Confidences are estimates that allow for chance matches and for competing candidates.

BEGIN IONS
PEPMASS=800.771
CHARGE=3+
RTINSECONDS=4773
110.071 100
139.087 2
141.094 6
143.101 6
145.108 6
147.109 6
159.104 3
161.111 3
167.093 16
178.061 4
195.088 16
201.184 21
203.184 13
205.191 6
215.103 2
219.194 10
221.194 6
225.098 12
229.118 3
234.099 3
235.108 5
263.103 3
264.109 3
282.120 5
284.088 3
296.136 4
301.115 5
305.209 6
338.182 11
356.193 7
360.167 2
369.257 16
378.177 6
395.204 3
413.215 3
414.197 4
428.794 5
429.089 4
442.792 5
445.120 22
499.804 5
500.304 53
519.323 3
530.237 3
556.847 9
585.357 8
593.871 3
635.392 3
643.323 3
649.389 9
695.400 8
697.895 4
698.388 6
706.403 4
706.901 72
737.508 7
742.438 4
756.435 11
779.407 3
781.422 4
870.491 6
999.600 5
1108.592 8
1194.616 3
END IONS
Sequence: (itraq8)-K(itraq8)FDLGQDVIDFTGHSL (very strong, 99%)
Mods: an iTRAQ 8-plex tag on the N-terminus and an iTRAQ 8-plex tag on K1
Formula: C95[13C]14H170N26[15N]2O32
Calculated mass: 2399.2946 Da
Backbone bonds with an ion: 11 of 15
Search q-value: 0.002
Observed mass: 2399.291 Da
Specificity: one end was not made by the enzyme
Order taken from the database: I9-D10, F11-T12, H14-L16
Fragment matches: 110.071 imm. H, 167.093 internal GH-28, 195.088 internal GH, 215.103 internal DV, 225.098 internal HS, 229.118 internal DL, 235.108 internal FD-28, 263.103 internal FD, 264.109 internal GHS-18, 282.120 internal GHS, 296.136 internal TGH, 301.115 internal GQD, 305.209 whole tag, 338.182 y3-18, 356.193 y3, 369.257 b1(2+), 395.204 y4-18, 413.215 y4, 414.197 internal DLGQ, 442.792 b2(2+), 500.304 b3(2+), 556.847 b4(2+), 585.357 b5(2+), 643.323 y6-18, 649.389 b6(2+), 697.895 b7-18(2+), 698.388 b7-17(2+), 706.901 b7(2+), 737.508 b1, 756.435 b8(2+), 870.491 b10(2+), 999.600 b3

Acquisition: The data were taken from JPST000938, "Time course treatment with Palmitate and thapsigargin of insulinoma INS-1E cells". Derived from Rattus rattus. Experimental condition: material: INS-1E insulinoma cells; strain: INS-1E. Peptides were generated by digestion with trypsin. Fragment spectra were generated by HCD and measured on LTQ Orbitrap Velos.